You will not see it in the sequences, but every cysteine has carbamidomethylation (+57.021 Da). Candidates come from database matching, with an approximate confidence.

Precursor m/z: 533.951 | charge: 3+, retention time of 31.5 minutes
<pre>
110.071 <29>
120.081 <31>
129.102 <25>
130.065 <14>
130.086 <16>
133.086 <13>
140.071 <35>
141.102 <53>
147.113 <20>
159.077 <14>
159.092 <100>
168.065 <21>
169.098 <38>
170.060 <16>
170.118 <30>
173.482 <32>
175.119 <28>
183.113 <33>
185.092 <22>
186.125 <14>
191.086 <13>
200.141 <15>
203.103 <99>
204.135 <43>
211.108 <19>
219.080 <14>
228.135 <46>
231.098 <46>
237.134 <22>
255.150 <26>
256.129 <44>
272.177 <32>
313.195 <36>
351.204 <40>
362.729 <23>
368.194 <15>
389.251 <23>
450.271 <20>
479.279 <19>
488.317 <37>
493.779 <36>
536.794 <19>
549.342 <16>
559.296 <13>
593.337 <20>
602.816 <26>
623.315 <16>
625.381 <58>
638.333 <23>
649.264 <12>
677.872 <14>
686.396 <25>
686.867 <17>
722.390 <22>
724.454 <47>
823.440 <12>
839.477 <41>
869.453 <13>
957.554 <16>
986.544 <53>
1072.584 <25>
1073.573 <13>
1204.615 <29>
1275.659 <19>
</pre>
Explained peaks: 110.071 is immonium H, 120.081 is immonium F, 175.119 is y1+, 200.141 is a2+, 211.108 is b2-NH3+, 228.135 is b2+, 256.129 is int(PAS), 313.195 is y4++, 362.729 is y5++, 389.251 is y2+, 488.317 is y3+, 493.779 is y7++, 559.296 is y8++, 602.816 is y9++, 625.381 is y4+, 638.333 is y10++, 649.264 is int(PASMFD), 686.867 is y11++, 724.454 is y5+, 839.477 is y6+, 986.544 is y7+, 1204.615 is y9+, 1275.659 is y10+
Sequences that fit:
1) INPASMFDVHVK(+86.04)R 90%
PTMs: hydroxyisobutyrylation on K12 | Monoisotopic mass: 1598.8239 Da | Cleavages seen: 11 of 12 | Source protein: Glycogen phosphorylase, brain form (Pygb, Q8CI94) | Protein's organism: Mus musculus | Measured neutral mass: 1598.831 Da | Stretches of unproven order: I1-N2

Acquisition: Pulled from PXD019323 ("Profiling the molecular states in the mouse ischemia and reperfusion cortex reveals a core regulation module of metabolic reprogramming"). Species of origin: Mus musculus. Brain tissue lysed in 8 M urea, reduced, alkylated, trypsin digested; lactylpeptides enriched with pan anti-lactyllysine antibody beads; nanoLC (EASY-nLC 1000, 15 cm C18) on Q Exactive Plus, DDA top 12. Proteins were subjected to digestion with trypsin. These are HCD spectra acquired on Q Exactive Plus.